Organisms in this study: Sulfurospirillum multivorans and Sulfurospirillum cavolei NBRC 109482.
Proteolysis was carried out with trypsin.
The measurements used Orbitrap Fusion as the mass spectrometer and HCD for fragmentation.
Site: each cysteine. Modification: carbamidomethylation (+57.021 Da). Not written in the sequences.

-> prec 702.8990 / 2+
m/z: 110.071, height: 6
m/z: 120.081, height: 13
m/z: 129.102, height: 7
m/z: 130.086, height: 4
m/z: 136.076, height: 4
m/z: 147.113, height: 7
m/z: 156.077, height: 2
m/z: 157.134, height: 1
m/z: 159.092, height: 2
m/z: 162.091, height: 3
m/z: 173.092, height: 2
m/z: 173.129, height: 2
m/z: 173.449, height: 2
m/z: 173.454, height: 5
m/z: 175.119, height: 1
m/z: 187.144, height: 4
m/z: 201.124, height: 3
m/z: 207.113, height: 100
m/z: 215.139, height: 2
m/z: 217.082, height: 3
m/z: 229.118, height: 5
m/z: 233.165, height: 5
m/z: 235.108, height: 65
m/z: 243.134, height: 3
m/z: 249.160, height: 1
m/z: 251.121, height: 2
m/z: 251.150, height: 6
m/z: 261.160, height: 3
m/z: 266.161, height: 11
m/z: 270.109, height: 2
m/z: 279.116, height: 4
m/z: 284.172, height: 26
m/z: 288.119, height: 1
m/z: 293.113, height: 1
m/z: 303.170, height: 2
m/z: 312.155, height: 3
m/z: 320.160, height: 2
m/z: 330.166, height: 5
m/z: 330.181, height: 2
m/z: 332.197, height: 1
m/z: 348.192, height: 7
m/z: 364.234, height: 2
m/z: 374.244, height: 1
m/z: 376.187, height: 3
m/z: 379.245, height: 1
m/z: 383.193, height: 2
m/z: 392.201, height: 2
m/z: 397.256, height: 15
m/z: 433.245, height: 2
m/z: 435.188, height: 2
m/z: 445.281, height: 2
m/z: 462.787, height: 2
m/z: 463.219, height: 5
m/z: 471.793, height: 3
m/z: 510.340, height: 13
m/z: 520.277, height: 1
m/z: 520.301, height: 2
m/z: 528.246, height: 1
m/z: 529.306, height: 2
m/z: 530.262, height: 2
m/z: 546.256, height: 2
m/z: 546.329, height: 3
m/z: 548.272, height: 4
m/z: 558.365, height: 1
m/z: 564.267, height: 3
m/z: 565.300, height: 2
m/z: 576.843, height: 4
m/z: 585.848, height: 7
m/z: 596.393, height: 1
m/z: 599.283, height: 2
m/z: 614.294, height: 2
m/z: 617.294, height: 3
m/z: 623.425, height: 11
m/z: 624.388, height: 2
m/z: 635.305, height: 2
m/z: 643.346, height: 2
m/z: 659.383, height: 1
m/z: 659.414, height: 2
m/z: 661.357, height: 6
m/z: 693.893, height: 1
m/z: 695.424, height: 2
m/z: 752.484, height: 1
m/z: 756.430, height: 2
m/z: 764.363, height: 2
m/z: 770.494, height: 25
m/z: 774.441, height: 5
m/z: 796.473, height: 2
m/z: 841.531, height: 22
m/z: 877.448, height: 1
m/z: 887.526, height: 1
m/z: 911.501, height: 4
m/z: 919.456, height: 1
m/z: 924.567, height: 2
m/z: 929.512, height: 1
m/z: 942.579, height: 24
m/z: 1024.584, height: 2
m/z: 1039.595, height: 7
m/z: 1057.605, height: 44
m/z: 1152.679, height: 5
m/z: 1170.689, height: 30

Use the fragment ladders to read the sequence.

At charge 2+, a precursor m/z of 702.8990 gives a neutral mass of 1403.783 Da.

y ions: C-terminus first, starting mass water plus a proton (19.018):
y1 147.113: +128.095 = K
y2 284.172: +137.059 = H
y3 397.256: +113.084 = L/I
y4 510.340: +113.084 = L/I
y5 623.425: +113.085 = L/I
y6 770.494: +147.069 = F
y7 841.531: +71.037 = A
y8 942.579: +101.048 = T
y9 1057.605: +115.026 = D
y10 1170.689: +113.084 = L/I
Subtract the last y ion from the whole peptide (MH+): 234.10 = a gap that could be A + Y, or F + S, or H + P

b series | from N-terminus | start H+ (1.007):
b2 235.108: +234.101 = a gap that could be A + Y, or F + S, or H + P
b3 348.192: +113.084 = L/I
b4 463.219: +115.027 = D
b5 564.267: +101.048 = T
b6 635.305: +71.038 = A

Sequence with mass gaps: <234.101>LDTAFLLLHK. L stands for leucine or isoleucine, which have the same mass.

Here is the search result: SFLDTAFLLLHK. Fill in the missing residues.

Gap 234.101 -> SF (234.100)
Calculated mass 1403.781 Da; observed 1403.783 Da.

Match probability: 99%
Interpreted peaks:
- y1, 147.11
- y2, 284.17
- y3, 397.26
- y4, 510.34
- y5, 623.43
- y6, 770.49
- y7, 841.53
- y8, 942.58
- y8(2+), 471.79
- y9, 1057.61
- y9(2+), 529.31
- y10, 1170.69
- y10(2+), 585.85
- y11(2+), 659.38
- b2, 235.11
- b3, 348.19
- b4, 463.22
- b5, 564.27
- b6, 635.31
- y1-H2O, 129.10
- y1-NH3, 130.09
- y2-H2O, 266.16
- y3-H2O, 379.25
- y8-H2O, 924.57
- y8-H2O(2+), 462.79
- y9-H2O, 1039.60
- y9-H2O(2+), 520.30
- y10-H2O, 1152.68
- y10-H2O(2+), 576.84
- b3-H2O, 330.18
- b5-H2O, 546.26
- b6-H2O, 617.29
- b7-H2O, 764.36
- b8-H2O, 877.45
- a2, 207.11
- precursor-H2O(2+), 693.89
- int(TA), 173.09
- int(LD-CO), 201.12
- int(DT), 217.08
- int(LD), 229.12
- int(FL-CO), 233.17
- int(LH), 251.15
- int(FL), 261.16
- int(DTA-H2O), 270.11
- int(DTA), 288.12
- int(LDT-H2O), 312.16
- int(TAF), 320.16
- int(LDT), 330.17
- int(AFL), 332.20
- int(LLH), 364.23
- int(FLL), 374.24
- int(FLD), 376.19
- int(TAFL), 433.25
- int(DTAF), 435.19
- int(AFLL), 445.28
- immonium H, 110.07
- immonium F, 120.08